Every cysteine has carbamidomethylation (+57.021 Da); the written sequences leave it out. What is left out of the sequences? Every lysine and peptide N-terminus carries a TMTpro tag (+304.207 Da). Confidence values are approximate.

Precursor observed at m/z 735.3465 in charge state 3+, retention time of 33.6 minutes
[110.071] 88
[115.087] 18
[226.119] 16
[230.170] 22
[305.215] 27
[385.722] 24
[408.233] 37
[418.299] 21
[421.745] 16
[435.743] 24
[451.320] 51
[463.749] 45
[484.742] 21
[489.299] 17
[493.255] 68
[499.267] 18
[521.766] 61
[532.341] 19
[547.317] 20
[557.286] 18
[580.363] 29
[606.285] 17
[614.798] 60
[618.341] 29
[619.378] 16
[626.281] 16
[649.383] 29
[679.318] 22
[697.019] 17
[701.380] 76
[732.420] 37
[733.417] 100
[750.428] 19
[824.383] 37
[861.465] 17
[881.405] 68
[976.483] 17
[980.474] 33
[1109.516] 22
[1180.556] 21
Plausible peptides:
1) PSET[+79.9663]PQAEVGPTGCPHR	99%
Elemental formula: C83[13C]7H144N25[15N]2O33PS
Error: +5.6 ppm
Matched intensity: 33%
Bond coverage: 8 of 16
Source protein: Cystathionine beta-synthase (CBS, P35520)
Location: 2-18
Taxon: Homo sapiens
Observed mass: 2203.018 Da
Annotated peaks: 110.071 (imm(H)), 305.215 (whole tag), 489.299 (b2), 618.341 (b3), 626.281 (y5), 701.380 (b4-H3PO4), 824.383 (y7), 881.405 (y8), 980.474 (y9), 1109.516 (y10), 1180.556 (y11)

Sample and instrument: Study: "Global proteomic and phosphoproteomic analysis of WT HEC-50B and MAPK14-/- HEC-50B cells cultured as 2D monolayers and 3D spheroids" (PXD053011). The sample was sourced from Homo sapiens. CSK lysis, reduction/alkylation, LysC/trypsin digestion, TMTpro 16plex labelling, pooling, high pH reversed-phase fractionation, Fe-NTA phosphopeptide enrichment; nanoLC on Aurora C18, 100 min gradient, Orbitrap Exploris 480 turboTMTpro, HCD. Sample conditions: strain: HEC-50B; material: cells; time: 12 days culture; extract: phosphopeptides (Fe-NTA enrichment); mixed conditions: wild type and MAPK14 knockout, 2D monolayer and 3D spheroid; fraction: 3. The proteins underwent trypsin digestion. Instrument and fragmentation method: Orbitrap Exploris 480, HCD.